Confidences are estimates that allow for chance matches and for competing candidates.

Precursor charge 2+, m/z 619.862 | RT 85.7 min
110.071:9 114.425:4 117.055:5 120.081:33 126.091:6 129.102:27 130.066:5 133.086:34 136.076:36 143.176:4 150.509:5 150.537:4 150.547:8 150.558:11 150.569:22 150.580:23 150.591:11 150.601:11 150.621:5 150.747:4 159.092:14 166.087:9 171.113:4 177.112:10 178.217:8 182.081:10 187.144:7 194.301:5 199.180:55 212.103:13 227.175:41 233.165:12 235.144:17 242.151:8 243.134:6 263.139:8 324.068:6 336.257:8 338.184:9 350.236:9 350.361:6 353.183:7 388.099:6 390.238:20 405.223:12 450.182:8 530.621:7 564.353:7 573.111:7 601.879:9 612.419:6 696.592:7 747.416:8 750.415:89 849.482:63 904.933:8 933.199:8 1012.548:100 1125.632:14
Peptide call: ILYVGELLRY
Match confidence: high, 99%
Mods: none
Chemical formula: C60H95N13O15
Calculated monoisotopic mass: 1237.7071 Da
Bond coverage: 7 of 9
Protein match: Long-chain fatty acid transport protein 5 (SLC27A5, Q9Y2P5)
Location: 379-388
Species: Homo sapiens
Precursor neutral mass: 1237.709 Da
Residues the ladder does not order: G5-E6
Annotated peaks: y1+ +Y = 182.081; y2+ +R = 338.184; y4+ +LL = 564.353; y6+ +GE = 750.415; y7+ +V = 849.482; y8+ +Y = 1012.548; y9+ +L = 1125.632; b2+ +IL = 227.175; b3+ +Y = 390.238; a2+ = 199.180; YV-CO internal = 235.144; EL internal = 243.134; YV internal = 263.139; Y immonium = 136.076

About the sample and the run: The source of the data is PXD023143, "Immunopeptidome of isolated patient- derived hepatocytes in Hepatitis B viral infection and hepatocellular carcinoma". Sample source (organism): Homo sapiens. Sample details: extract: HLA-I bound peptides (immunoprecipitation). Which protease was used? None; the peptides were measured undigested. The fragmentation method was HCD, and the measurements were made on Orbitrap Fusion Lumos.